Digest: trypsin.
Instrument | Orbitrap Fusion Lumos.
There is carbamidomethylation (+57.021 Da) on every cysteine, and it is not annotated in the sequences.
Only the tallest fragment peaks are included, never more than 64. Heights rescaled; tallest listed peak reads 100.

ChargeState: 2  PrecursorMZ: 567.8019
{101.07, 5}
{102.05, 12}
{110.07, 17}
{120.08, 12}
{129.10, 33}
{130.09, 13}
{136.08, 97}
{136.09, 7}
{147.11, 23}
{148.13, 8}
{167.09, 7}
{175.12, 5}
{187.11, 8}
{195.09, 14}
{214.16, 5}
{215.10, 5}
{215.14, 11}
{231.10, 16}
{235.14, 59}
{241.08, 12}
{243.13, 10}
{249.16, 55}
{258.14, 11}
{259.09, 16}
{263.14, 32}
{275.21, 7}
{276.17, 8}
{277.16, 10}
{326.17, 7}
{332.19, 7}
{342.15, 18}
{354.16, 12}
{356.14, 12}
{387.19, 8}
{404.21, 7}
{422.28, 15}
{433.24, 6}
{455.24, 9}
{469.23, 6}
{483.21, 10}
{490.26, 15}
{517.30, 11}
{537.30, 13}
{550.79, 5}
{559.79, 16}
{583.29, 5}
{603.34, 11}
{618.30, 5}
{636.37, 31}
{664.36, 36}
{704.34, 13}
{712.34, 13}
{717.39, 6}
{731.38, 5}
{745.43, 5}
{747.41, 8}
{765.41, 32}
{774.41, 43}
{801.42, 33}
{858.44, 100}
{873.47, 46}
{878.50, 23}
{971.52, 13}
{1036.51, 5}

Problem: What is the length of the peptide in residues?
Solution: Peptide length = 9 residues.

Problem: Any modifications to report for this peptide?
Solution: No reportable modification.

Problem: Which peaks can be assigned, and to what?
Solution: y1 +K = 147.11; y3 +QE = 404.21; y4 +L = 517.30; y5 +F = 664.36; y6 +H = 801.42; y7 +G = 858.44; y8 +L = 971.52; b2 +YL = 277.16; b5 +GHF = 618.30; b6 +L = 731.38; y1-H2O = 129.10; y1-NH3 = 130.09; y2-H2O = 258.14; y3-NH3 = 387.19; a2 = 249.16; internal GH-CO = 167.09; internal GH = 195.09; internal GHF = 342.15; internal LGHF = 455.24; immonium Q = 101.07; immonium E = 102.05; immonium H = 110.07; immonium F = 120.08; immonium Y = 136.08

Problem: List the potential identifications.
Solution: YLGHFLQEK
Confidence in the match: 99%

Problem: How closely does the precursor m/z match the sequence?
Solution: m/z calculated: 567.8007. Resulting error: +2.0 ppm.

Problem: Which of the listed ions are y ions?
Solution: y1, y3, y4, y5, y6, y7 and y8.

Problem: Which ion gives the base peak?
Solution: m/z 858.44 = y7; the last 7 residues (GHFLQEK), charge 1+.